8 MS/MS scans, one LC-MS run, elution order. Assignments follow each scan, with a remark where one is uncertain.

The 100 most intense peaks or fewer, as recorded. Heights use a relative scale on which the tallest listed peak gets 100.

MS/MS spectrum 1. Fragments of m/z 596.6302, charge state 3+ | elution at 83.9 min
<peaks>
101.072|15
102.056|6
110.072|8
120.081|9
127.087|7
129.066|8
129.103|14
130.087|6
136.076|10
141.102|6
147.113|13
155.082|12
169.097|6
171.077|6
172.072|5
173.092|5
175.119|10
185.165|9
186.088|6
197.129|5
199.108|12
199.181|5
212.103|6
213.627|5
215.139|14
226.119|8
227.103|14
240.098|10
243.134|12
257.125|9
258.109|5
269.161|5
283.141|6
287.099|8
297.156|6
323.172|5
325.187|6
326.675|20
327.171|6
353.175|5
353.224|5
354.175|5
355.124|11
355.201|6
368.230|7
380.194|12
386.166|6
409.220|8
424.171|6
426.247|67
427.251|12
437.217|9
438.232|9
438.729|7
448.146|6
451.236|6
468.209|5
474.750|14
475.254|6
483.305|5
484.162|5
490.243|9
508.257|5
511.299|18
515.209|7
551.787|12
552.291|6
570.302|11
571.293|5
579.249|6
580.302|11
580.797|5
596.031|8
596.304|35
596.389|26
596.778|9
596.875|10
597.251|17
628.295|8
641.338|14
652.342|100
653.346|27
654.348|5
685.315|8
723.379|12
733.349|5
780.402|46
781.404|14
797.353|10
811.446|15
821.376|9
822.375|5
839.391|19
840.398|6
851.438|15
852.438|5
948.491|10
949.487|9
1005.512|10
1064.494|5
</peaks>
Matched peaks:
- 175.119: y1
- 426.247: y4
- 213.627: y4++
- 652.342: y6
- 326.675: y6++
- 723.379: y7
- 780.402: y8
- 851.438: y9
- 948.491: y10
- 474.750: y10++
- 1005.512: y11
- 551.787: y12++
- 580.302: y13++
- 129.066: b2
- 257.125: b3
- 386.166: b4
- 515.209: b5
- 628.295: b6
- 685.315: b7
- 839.391: b9
- 1064.494: b12
- 409.220: y4-NH3
- 571.293: y13-H2O++
- 240.098: b3-NH3
- 821.376: b9-H2O
- 101.072: a2
- 127.087: internal GP-CO
- 141.102: internal PA-CO
- 155.082: internal GP
- 169.097: internal PA
- 186.088: internal GQ
- 199.108: internal PE-CO
- 212.103: internal GPG
- 215.139: internal EL-CO
- 226.119: internal GPA
- 227.103: internal PE
- 243.134: internal EL
- 258.109: internal QE
- 283.141: internal GPAG
- 297.156: internal PAGA
- 323.172: internal PGPA
- 325.187: internal LGPG
- 380.194: internal PGPAG
- 102.056: immonium E
- 427.251: y4 M+1
- 475.254: y10++ M+1
- 552.291: y12++ M+1
- 653.346: y6 M+1
- 654.348: y6 M+2
- 781.404: y8 M+1
- 822.375: b9-H2O M+1
- 840.398: b9 M+1
- 852.438: y9 M+1
- 949.487: y10 M+1
First choice: AGQEELGPGPAGAPEPGPR at M+1, firm, 99%
Bond coverage: 14 of 18; Taxon: Homo sapiens

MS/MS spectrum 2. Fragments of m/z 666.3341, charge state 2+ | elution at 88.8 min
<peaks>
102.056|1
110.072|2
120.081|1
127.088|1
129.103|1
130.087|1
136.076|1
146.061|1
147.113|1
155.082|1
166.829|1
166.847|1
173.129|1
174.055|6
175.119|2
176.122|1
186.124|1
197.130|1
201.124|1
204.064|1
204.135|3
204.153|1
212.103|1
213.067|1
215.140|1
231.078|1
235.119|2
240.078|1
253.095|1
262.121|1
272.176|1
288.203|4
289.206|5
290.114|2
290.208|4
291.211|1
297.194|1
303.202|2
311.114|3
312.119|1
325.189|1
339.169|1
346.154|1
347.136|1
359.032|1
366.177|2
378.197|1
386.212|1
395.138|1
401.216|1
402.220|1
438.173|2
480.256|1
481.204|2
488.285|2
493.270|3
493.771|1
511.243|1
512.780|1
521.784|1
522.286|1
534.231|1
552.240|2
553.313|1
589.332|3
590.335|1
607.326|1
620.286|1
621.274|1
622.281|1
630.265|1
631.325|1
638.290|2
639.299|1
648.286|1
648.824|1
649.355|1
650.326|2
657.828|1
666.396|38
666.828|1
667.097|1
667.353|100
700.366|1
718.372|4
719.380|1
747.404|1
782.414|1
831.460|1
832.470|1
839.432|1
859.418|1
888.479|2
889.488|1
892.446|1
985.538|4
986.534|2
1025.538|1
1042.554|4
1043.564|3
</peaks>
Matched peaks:
- 147.113: y1
- 204.135: y2
- 303.202: y3
- 488.285: y5
- 589.332: y6
- 718.372: y7
- 831.460: y8
- 888.479: y9
- 985.538: y10
- 493.270: y10++
- 1042.554: y11
- 521.784: y11++
- 290.114: b2
- 347.136: b3
- 129.103: y1-H2O
- 130.087: y1-NH3
- 186.124: y2-H2O
- 700.366: y7-H2O
- 1025.538: y11-NH3
- 512.780: y11-H2O++
- 262.121: a2
- 212.103: internal GPG
- 325.189: internal GPGL
- 102.056: immonium E
- 493.771: y10++ M+1
- 522.286: y11++ M+1
- 590.335: y6 M+1
- 719.380: y7 M+1
- 832.470: y8 M+1
- 889.488: y9 M+1
- 986.534: y10 M+1
- 1043.564: y11 M+1
First choice: AW[+31.9898]GPGLETGQVGK, good, 90%
Precursor error: +1.4 ppm; Bond coverage: 10 of 12; Taxon: Homo sapiens

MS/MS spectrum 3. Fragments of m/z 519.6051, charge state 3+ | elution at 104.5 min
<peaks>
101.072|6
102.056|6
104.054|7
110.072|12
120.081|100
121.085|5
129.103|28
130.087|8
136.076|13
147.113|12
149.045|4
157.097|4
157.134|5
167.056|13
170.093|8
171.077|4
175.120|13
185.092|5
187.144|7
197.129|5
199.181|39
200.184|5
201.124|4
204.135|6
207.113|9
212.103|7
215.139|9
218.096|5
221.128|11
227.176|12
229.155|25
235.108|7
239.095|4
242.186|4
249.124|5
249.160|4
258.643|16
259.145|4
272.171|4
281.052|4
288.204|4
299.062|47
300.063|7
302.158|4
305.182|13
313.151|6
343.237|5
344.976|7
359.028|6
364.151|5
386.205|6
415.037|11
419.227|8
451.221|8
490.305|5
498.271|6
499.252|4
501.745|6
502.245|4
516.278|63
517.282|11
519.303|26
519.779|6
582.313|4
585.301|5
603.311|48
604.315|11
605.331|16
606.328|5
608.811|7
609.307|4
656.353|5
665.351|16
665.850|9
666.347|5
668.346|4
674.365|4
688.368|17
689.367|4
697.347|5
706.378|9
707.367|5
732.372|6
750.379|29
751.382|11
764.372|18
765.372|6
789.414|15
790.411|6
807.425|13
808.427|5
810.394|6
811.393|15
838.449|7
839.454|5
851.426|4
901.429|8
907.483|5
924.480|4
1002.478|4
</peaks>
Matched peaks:
- 147.113: y1
- 204.135: y2
- 305.182: y3
- 419.227: y4
- 516.278: y5
- 258.643: y5++
- 603.311: y6
- 302.158: y6++
- 750.379: y7
- 851.426: y8
- 242.186: b2
- 343.237: b3
- 490.305: b4
- 605.331: b5
- 706.378: b6
- 807.425: b7
- 129.103: y1-H2O
- 130.087: y1-NH3
- 498.271: y5-H2O
- 499.252: y5-NH3
- 585.301: y6-H2O
- 732.372: y7-H2O
- 688.368: b6-H2O
- 789.414: b7-H2O
- 157.097: internal SP-CO
- 185.092: internal SP
- 187.144: internal LT-CO
- 197.129: internal LT-H2O
- 207.113: internal FS-CO
- 212.103: internal PN
- 215.139: internal LT
- 221.128: internal TF-CO
- 235.108: internal FS
- 249.124: internal TF
- 313.151: internal PNT
- 364.151: internal TFD
- 120.081: immonium F
- 121.085: immonium F M+1
- 259.145: y5++ M+1
- 517.282: y5 M+1
- 604.315: y6 M+1
- 689.367: b6-H2O M+1
- 751.382: y7 M+1
- 790.411: b7-H2O M+1
- 808.427: b7 M+1
First choice: KLTFDTTFSPNTGK, firm, 99%
Precursor error: +3.4 ppm; Bond coverage: 12 of 13; Taxon: Homo sapiens

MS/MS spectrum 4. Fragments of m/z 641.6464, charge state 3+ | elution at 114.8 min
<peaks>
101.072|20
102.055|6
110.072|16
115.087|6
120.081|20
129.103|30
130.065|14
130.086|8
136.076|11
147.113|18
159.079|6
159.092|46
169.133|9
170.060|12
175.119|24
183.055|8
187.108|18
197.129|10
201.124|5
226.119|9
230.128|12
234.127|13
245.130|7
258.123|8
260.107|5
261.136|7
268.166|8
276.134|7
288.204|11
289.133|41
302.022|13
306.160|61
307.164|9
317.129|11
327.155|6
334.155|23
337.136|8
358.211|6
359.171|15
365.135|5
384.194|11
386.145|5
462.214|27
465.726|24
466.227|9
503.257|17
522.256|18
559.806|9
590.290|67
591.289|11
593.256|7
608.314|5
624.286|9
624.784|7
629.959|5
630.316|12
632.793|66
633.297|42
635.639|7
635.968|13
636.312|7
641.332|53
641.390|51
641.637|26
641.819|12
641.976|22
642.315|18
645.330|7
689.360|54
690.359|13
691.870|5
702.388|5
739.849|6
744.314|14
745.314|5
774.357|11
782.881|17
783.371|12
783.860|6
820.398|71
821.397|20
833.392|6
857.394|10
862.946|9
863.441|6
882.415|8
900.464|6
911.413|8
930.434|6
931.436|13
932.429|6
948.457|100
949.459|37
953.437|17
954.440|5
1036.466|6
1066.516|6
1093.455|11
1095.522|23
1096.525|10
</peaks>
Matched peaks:
- 147.113: y1
- 358.211: y3
- 630.316: y6
- 384.194: y7++
- 882.415: y8
- 953.437: y9
- 1066.516: y10
- 782.881: y14++
- 522.256: y14+++
- 276.134: b2
- 359.171: b3
- 744.314: b6
- 857.394: b7
- 739.849: b13++
- 783.371: b14++
- 129.103: y1-H2O
- 130.086: y1-NH3
- 645.330: y12-H2O++
- 258.123: b2-H2O
- 774.357: b14-H2O++
- 101.072: a1
- 635.639: p-H2O+++
- 635.968: p-NH3+++
- 110.072: immonium H
- 120.081: immonium F
- 745.314: b6 M+1
- 954.440: y9 M+1
First choice: QFT[-18.0106]PC[+57.0215]QLLADHANSPNK, good, 85%
Precursor error: +3.6 ppm; Bond coverage: 11 of 16; Taxon: Homo sapiens

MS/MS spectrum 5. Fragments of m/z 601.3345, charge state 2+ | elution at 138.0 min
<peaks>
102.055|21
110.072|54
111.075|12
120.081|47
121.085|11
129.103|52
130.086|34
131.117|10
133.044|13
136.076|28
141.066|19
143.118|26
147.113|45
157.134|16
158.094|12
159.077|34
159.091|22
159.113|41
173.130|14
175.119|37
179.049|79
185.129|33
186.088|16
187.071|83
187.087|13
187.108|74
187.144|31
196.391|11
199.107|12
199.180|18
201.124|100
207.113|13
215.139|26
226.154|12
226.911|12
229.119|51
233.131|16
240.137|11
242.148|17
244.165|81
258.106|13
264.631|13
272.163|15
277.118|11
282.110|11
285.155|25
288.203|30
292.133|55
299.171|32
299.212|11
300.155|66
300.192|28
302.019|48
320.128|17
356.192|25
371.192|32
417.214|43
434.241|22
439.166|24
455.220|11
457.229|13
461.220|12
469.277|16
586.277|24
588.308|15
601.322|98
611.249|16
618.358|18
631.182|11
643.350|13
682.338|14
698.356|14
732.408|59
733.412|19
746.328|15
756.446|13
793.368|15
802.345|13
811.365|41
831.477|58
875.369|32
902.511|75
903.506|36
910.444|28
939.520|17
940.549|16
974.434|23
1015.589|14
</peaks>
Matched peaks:
- 147.113: y1
- 244.165: y2
- 434.241: y3
- 618.358: y5
- 732.408: y6
- 831.477: y7
- 902.511: y8
- 1015.589: y9
- 187.071: b2
- 300.155: b3
- 371.192: b4
- 129.103: y1-H2O
- 130.086: y1-NH3
- 226.154: y2-H2O
- 417.214: y3-NH3
- 159.077: a2
- 272.163: a3
- 285.155: internal AVN
- 299.171: internal NAL
- 356.192: internal AVNA
- 102.055: immonium E
- 159.091: immonium W
- 733.412: y6 M+1
- 903.506: y8 M+1
First choice: GEIAVNALW[+3.9949]PK, good, 90%
Precursor error: +3.5 ppm; Bond coverage: 8 of 10; Taxon: Homo sapiens

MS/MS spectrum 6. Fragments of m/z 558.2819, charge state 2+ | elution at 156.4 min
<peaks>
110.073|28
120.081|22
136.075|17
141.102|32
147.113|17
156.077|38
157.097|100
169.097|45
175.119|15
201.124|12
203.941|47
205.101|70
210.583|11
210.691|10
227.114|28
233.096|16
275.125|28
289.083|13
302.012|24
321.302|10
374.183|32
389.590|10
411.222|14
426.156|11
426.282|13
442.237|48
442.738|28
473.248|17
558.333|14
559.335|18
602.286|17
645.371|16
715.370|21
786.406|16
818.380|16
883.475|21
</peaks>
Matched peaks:
- 156.077: y1
- 227.114: y2
- 374.183: y3
- 473.248: y4
- 602.286: y5
- 715.370: y6
- 786.406: y7
- 883.475: y8
- 442.237: y8++
- 233.096: b2
- 205.101: a2
- 141.102: internal PA-CO
- 169.097: internal PA
- 411.222: internal PALE
- 110.073: immonium H
- 120.081: immonium F
- 442.738: y8++ M+1
First choice: TMPALEVFAH, firm, 99%
Precursor error: +1.0 ppm; Bond coverage: 8 of 9; Taxon: Homo sapiens

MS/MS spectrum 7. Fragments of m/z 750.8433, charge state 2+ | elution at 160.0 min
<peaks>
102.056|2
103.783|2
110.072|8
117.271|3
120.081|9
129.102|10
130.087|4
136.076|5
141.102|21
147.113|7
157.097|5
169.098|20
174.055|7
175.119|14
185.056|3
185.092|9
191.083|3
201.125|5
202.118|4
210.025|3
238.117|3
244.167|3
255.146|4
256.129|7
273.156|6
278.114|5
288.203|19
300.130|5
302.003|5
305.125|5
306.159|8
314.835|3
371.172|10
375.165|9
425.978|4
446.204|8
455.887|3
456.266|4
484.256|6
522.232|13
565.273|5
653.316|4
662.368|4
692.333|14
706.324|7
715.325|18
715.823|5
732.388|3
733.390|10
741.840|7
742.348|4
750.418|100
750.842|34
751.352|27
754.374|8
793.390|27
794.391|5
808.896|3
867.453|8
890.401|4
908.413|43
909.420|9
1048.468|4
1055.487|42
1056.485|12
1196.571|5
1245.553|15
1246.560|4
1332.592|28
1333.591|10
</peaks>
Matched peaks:
- 175.119: y1
- 306.159: y2
- 522.232: y4
- 692.333: y6
- 793.390: y7
- 908.413: y8
- 1055.487: y9
- 1245.553: y10
- 1332.592: y11
- 715.325: y12++
- 169.098: b2
- 256.129: b3
- 446.204: b4
- 890.401: y8-H2O
- 706.324: y12-H2O++
- 238.117: b3-H2O
- 1048.468: b10-H2O
- 141.102: a2
- 741.840: p-H2O++
- 750.842: p++
- 157.097: internal PS-CO
- 185.092: internal PS
- 201.125: internal LS
- 278.114: internal SW[+3.9949]
- 375.165: internal PSW[+3.9949]
- 102.056: immonium E
- 120.081: immonium F
- 715.823: y12++ M+1
- 742.348: p-H2O++ M+1
- 794.391: y7 M+1
- 909.420: y8 M+1
- 1056.485: y9 M+1
- 1246.560: y10 M+1
- 1333.591: y11 M+1
First choice: APSW[+3.9949]FDTGLSEMR, good, 90%
Precursor error: +0.4 ppm; Bond coverage: 10 of 12; Taxon: Homo sapiens

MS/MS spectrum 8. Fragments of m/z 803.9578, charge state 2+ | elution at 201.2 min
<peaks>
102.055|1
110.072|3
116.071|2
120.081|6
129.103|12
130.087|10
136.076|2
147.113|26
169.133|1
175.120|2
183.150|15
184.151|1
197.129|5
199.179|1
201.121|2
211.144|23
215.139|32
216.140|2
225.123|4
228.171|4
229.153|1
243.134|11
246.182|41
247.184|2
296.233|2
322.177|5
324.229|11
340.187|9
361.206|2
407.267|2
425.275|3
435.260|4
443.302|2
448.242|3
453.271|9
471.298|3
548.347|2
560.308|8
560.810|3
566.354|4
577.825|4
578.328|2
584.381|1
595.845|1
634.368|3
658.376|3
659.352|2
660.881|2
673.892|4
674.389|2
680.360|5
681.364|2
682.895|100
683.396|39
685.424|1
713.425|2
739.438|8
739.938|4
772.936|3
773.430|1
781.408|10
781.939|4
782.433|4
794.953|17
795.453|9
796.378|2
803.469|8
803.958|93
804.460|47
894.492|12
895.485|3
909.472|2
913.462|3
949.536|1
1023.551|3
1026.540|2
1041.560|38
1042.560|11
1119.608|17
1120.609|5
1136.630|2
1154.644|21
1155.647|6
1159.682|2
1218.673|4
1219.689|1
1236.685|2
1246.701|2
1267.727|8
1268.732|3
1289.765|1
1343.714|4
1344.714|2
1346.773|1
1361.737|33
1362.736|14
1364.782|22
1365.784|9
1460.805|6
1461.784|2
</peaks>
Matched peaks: no assignments
First choice: unknown

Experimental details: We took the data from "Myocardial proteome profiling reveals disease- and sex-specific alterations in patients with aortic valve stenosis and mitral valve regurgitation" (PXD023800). Sample species: Homo sapiens. Recorded for this sample: run type: pooled QC; method: Q Exactive HF-X, label-free data-dependent acquisition, unfractionated. The protease here was trypsin. Peptide fragmentation: HCD.